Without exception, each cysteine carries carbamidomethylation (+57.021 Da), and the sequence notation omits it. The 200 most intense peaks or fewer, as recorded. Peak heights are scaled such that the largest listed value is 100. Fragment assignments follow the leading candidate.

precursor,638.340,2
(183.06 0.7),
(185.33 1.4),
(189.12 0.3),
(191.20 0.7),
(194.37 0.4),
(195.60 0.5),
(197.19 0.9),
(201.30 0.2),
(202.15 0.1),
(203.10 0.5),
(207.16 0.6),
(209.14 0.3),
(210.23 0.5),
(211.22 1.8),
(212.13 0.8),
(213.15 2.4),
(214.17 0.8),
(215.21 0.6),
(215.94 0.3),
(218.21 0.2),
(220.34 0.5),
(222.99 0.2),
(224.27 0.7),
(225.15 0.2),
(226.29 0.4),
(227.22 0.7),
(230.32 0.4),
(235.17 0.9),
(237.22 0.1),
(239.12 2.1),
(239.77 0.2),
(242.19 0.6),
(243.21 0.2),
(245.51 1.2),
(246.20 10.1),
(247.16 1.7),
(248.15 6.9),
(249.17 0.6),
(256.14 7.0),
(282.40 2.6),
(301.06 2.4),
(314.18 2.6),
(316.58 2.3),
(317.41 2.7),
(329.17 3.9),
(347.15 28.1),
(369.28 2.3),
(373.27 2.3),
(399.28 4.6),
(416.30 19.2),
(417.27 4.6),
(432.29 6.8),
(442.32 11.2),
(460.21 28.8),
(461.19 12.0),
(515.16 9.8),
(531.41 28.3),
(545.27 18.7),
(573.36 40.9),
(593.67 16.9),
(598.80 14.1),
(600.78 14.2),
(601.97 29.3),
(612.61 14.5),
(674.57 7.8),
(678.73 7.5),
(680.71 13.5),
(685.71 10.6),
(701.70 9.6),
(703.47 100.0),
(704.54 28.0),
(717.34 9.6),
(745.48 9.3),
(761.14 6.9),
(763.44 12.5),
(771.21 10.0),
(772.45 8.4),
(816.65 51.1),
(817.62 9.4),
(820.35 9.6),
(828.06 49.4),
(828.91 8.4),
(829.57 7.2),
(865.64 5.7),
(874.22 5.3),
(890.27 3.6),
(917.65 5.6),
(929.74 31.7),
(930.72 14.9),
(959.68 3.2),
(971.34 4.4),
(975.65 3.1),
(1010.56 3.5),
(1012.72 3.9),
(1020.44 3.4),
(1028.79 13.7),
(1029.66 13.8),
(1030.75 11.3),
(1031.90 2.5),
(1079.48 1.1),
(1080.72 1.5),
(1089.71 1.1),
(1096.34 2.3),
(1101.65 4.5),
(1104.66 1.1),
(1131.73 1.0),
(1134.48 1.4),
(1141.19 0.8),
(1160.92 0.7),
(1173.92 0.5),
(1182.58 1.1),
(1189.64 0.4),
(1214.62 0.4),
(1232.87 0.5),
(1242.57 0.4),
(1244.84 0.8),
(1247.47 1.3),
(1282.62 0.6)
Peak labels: 246.20 = y2; 317.41 = y3; 416.30 = y4; 531.41 = y5; 703.47 = y7; 816.65 = y8; 929.74 = y9; 1028.79 = y10; 515.16 = y10++; 248.15 = b2; 347.15 = b3; 460.21 = b4; 573.36 = b5; 745.48 = b7; 959.68 = b9; 1101.65 = b11; 399.28 = y4-NH3; 1010.56 = y10-H2O; 329.17 = b3-H2O; 442.32 = b4-H2O; 1012.72 = b10-H2O; 432.29 = a4; 545.27 = a5; 417.27 = y4 iso1; 461.19 = b4 iso1; 704.54 = y7 iso1; 817.62 = y8 iso1; 930.72 = y9 iso1
Interpretation: SCVLIATDVAAR
Confidence in the match: strong
Monoisotopic mass: 1274.6653 Da | Explained intensity: 57% | Cleavages seen: 9 of 11 | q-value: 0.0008 | Observed mass: 1274.665 Da

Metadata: Sample species: Arabidopsis thaliana. Digestion: trypsin. Mass spectrometer used: LTQ Orbitrap Velos. MS2 resolution: low (0.5 m/z tolerance).